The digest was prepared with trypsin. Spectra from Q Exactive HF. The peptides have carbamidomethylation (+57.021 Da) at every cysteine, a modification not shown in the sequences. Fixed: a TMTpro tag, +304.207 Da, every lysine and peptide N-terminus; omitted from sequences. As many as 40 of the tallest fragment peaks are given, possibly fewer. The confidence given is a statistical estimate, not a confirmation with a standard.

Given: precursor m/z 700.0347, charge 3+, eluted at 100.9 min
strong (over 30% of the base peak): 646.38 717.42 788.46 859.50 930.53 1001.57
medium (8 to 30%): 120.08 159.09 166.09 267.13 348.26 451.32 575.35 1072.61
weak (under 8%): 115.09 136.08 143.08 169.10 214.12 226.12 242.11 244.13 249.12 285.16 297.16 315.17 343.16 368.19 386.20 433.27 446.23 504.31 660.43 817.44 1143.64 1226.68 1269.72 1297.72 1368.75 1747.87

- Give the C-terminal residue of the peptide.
  F, phenylalanine.

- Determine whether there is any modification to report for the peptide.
  No modifications to list.

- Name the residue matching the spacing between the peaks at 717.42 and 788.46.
  Observed 71.04, residue mass 71.04, matched to alanine (A).

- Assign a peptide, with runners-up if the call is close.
  QAAAAAAAAAATAAWTGTTF
Estimated confidence: 99%

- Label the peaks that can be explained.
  [(166.09, "y1"), (267.13, "y2"), (433.27, "b1"), (504.31, "b2"), (575.35, "b3"), (646.38, "b4"), (717.42, "b5"), (788.46, "b6"), (859.50, "b7"), (930.53, "b8"), (1001.57, "b9"), (1072.61, "b10"), (1143.64, "b11"), (249.12, "y2-H2O"), (1226.68, "b12-H2O"), (1297.72, "b13-H2O"), (1368.75, "b14-H2O"), (115.09, "internal AA-CO"), (143.08, "internal AA"), (214.12, "internal AAA"), (226.12, "internal AAT-H2O"), (244.13, "internal AAT"), (285.16, "internal AAAA"), (315.17, "internal AAAT"), (120.08, "imm. F"), (159.09, "imm. W")]

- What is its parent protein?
  Zinc finger RNA-binding protein (Zfr, Q562A2), residues 289 to 308.

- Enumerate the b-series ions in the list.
  b1, b2, b3, b4, b5, b6, b7, b8, b9, b10 and b11.

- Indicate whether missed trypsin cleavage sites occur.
  None.

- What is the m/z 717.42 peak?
  The annotation at m/z 717.42 is b5, which stands for the first 5 residues (QAAAA), charge 1+.